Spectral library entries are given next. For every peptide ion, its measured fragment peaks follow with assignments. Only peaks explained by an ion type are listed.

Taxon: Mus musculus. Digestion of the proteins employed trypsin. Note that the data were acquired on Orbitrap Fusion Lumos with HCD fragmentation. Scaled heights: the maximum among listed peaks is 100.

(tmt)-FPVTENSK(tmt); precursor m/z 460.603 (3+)
120.081: 6% F immonium;
203.103: 4% internal-TE-CO;
223.155: 27% y2-H2O++;
230.170: 52% cleaved tag;
231.097: 3% internal-TE;
349.244: 18% a1;
376.276: 46% y1;
377.239: 100% b1;
445.297: 3% y2-H2O;
463.308: 25% y2;
474.291: 17% b2;
545.365: 16% a3;
559.341: 3% y3-H2O;
560.324: 11% y3-NH3;
573.359: 33% b3;
577.350: 23% y3;
646.411: 3% a4;
656.396: 12% b4-H2O;
674.407: 9% b4;
688.383: 5% y4-H2O;
689.366: 8% y4-NH3;
706.393: 6% y4;
775.453: 3% a5;
790.414: 4% y5-NH3;
803.449: 2% b5;
807.441: 3% y5
Probability: 0.99

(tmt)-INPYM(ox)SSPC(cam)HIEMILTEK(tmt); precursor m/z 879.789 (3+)
223.155: 11% internal-HI-CO;
230.096: 13% internal-PC(cam)-CO;
230.170: 100% cleaved tag;
251.150: 10% internal-HI;
258.091: 15% internal-PC(cam);
315.259: 26% a1;
343.254: 35% b1;
376.276: 71% y1;
395.150: 11% internal-PC(cam)H;
457.297: 73% b2;
505.318: 32% y2;
606.366: 75% y3;
637.276: 8% internal-PC(cam)HIE;
689.418: 32% a4;
716.831: 19% b10++;
717.333: 22% b10++ isotope;
717.412: 45% b4;
719.450: 96% y4;
773.374: 8% b11++;
800.449: 20% b5-CH4SO;
832.533: 44% y5;
837.894: 23% b12++;
838.395: 32% b12++ isotope;
864.448: 19% b5;
887.480: 18% b6-CH4SO;
951.480: 12% b6;
963.573: 42% y6;
974.513: 43% b7-CH4SO;
1038.511: 43% b7;
1074.605: 14% y7-H2O;
1092.616: 76% y7;
1205.699: 32% y8;
1231.596: 43% b9-CH4SO;
1267.601: 9% a9;
1295.594: 27% b9;
1296.596: 29% b9 isotope
Probability: 0.99

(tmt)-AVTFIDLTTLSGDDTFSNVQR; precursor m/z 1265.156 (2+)
120.081: 7% F immonium;
158.092: 5% y1-NH3;
175.119: 26% y1;
230.170: 100% cleaved tag;
249.123: 5% internal-TF;
273.212: 36% a1;
286.151: 7% y2-NH3;
301.207: 96% b1;
372.281: 22% a2;
400.276: 66% b2;
473.329: 10% a3;
483.313: 13% b3-H2O;
501.324: 69% b3;
516.289: 5% y4;
603.321: 8% y5;
620.398: 18% a4;
630.381: 19% b4-H2O;
648.392: 69% b4;
733.481: 11% a5;
750.387: 5% y6;
761.477: 26% b5;
833.429: 5% y7-H2O;
851.437: 82% y7;
876.503: 87% b6;
966.464: 51% y8;
989.585: 13% b7;
990.588: 14% b7 isotope;
1090.635: 8% b8;
1138.509: 8% y10;
1173.670: 6% b9-H2O;
1174.677: 7% b9-H2O isotope;
1191.686: 7% b9;
1192.683: 8% b9 isotope;
1225.546: 22% y11;
1256.651: 16% p-NH3++;
1286.755: 6% b10-H2O;
1287.764: 7% b10-H2O isotope;
1338.632: 10% y12;
1439.676: 14% y13;
1440.682: 19% y13 isotope;
1540.731: 11% y14;
1636.788: 5% y15-NH3;
1653.807: 26% y15;
1654.811: 39% y15 isotope;
1768.835: 15% y16;
1769.838: 31% y16 isotope;
1881.910: 6% y17
Probability: 0.99